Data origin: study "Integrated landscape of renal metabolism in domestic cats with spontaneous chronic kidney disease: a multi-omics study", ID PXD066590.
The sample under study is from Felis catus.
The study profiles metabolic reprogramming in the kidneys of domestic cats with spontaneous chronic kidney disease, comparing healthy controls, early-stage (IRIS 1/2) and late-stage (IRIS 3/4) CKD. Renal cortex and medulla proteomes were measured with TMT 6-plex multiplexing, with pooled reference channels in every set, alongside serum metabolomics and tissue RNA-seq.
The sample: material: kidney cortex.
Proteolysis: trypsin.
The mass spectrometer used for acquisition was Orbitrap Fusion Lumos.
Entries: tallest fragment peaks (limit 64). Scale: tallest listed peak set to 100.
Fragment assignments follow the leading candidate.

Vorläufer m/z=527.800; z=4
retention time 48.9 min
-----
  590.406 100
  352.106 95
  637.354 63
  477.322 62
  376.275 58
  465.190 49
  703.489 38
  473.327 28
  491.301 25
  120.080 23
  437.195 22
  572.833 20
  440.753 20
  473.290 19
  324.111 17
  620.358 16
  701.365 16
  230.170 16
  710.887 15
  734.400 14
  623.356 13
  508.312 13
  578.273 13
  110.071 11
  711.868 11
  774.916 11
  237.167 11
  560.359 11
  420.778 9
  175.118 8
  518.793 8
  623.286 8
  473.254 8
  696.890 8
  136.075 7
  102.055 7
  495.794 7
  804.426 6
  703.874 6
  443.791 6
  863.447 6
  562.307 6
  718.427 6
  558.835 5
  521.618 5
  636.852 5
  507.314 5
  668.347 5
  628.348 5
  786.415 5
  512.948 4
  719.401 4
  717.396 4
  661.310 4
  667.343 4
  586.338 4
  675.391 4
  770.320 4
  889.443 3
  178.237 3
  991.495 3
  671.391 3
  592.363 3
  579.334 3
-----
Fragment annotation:
imm(E) 102.055
imm(F) 120.080
whole tag 230.170
y2++ 237.167
y1 376.275
b4++ 443.791
y2 473.327
b5++ 508.312
y3 560.359
b6++ 572.833
b7-H2O++ 628.348
b7++ 637.354
y4-NH3 671.391
b8++ 710.887
b9++ 774.916
Best candidate: (+229.16)-VAEK(+229.16)EEEFQSPK(+229.16) [confident, 99%]
Molecular formula: C86[13C]12H157N18[15N]3O29; Monoisotopic mass: 2107.1770 Da; Explained intensity: 29%; Bond coverage: 8 of 11; Taxon: Felis catus; Neutral mass: 2107.171 Da; Order taken from the database: V1-K4